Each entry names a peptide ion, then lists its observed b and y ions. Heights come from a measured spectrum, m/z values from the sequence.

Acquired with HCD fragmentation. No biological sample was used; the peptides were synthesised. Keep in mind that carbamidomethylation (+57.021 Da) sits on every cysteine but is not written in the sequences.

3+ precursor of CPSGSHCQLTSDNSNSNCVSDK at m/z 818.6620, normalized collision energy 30
457.666,999 b8++; 349.172,779 y3; 809.346,539 y7; 923.389,529 y8; 1010.421,450 y9; 1124.464,410 y10;
1326.523,410 y12; 514.208,380 b9++; 1427.570,330 y13; 608.271,320 y5; 1027.408,310 b9; 914.324,300 b8;
402.144,260 b4; 393.637,210 b7++; 722.314,130 y6; 258.091,120 b2; 262.140,120 y2; 564.732,120 b10++;
786.266,110 b7; 1128.456,110 b10; 147.113,100 y1; 345.123,100 b3; 1239.491,100 y11; 448.240,90 y4;
714.289,90 y13++; 766.299,90 b14++

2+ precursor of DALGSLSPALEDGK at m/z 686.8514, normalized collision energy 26
1073.547,999 y11; 816.410,949 y8; 729.378,779 y7; 929.494,390 y9; 187.071,350 b2; 1016.526,330 y10;
300.155,250 b3; 357.177,160 b4; 593.819,150 y12++; 444.209,130 b5; 448.204,120 y4; 319.161,90 y3;
644.325,90 b7; 557.293,80 b6; 204.134,60 y2; 561.288,60 y5; 1186.631,60 y12; 632.325,40 y6;
537.277,30 y11++; 365.193,10 y7++; 408.709,10 y8++; 925.499,10 b10

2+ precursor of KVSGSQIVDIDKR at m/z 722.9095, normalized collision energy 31
303.214,999 y2; 1217.648,509 y11; 1142.605,310 b11; 609.328,300 y11++; 175.119,200 y1; 745.420,190 y6;
531.325,180 y4; 914.494,130 b9; 858.504,120 y7; 1130.616,120 y10; 646.352,110 y5; 1316.717,100 y12;
228.171,90 b2; 658.862,80 y12++; 700.399,80 b7; 986.563,60 y8; 799.467,50 b8; 315.203,40 b3;
418.241,40 y3; 587.315,40 b6; 1073.595,40 y9